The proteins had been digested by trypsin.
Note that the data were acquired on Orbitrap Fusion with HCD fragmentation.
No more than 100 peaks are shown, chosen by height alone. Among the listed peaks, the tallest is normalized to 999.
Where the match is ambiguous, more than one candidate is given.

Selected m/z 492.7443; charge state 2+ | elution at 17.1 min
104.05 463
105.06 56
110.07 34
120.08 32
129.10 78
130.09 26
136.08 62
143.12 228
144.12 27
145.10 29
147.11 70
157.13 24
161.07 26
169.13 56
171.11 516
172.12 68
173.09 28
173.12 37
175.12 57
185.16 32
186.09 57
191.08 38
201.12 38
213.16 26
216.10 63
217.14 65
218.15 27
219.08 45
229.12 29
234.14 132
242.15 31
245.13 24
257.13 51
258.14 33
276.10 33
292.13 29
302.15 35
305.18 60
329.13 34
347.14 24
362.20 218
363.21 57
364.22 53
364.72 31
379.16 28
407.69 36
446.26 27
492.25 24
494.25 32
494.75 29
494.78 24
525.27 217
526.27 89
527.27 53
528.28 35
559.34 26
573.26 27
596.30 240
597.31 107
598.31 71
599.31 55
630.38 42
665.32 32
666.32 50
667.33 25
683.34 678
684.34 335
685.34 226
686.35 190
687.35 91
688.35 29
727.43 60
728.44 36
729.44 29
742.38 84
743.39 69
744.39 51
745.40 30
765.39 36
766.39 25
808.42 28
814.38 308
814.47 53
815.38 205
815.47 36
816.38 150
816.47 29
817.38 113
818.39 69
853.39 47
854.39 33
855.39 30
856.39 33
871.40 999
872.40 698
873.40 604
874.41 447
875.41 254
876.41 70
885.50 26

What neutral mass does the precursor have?
983.474 Da [(m/z − 1.00728) × 2].

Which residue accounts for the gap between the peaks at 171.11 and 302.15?
The distance between the peaks is 131.04, which fits the residue mass of methionine (M), 131.04.

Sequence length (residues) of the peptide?
10 residues in total.

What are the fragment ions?
104.05: immonium M, 105.06: immonium M isotope, 129.10: y1-H2O, 130.09: y1-NH3, 136.08: immonium Y, 143.12: a2, 144.12: a2 isotope, 147.11: y1, 171.11: b2, 172.12: b2 isotope, 191.08: int. MS-CO, 216.10: int. GAS, 219.08: int. MS, 234.14: y2, 276.10: int. GMS, 292.13: int. AYG, 302.15: b3, 305.18: y3, 347.14: int. GMSA, 362.20: y4, 363.21: y4 isotope, 379.16: int. SAYG, 407.69: y8^2+, 525.27: y5, 526.27: y5 isotope, 527.27: y5 2nd isotope, 528.28: y5 3rd isotope, 596.30: y6, 597.31: y6 isotope, 598.31: y6 2nd isotope, 599.31: y6 3rd isotope, 665.32: y7-H2O, 683.34: y7, 684.34: y7 isotope, 685.34: y7 2nd isotope, 686.35: y7 3rd isotope, 814.38: y8, 815.38: y8 isotope, 816.38: y8 2nd isotope, 817.38: y8 3rd isotope, 853.39: y9-H2O, 854.39: y9-H2O isotope, 855.39: y9-H2O 2nd isotope, 856.39: y9-H2O 3rd isotope, 871.40: y9, 872.40: y9 isotope, 873.40: y9 2nd isotope, 874.41: y9 3rd isotope

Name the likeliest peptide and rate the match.
IGMSAYGASK (high)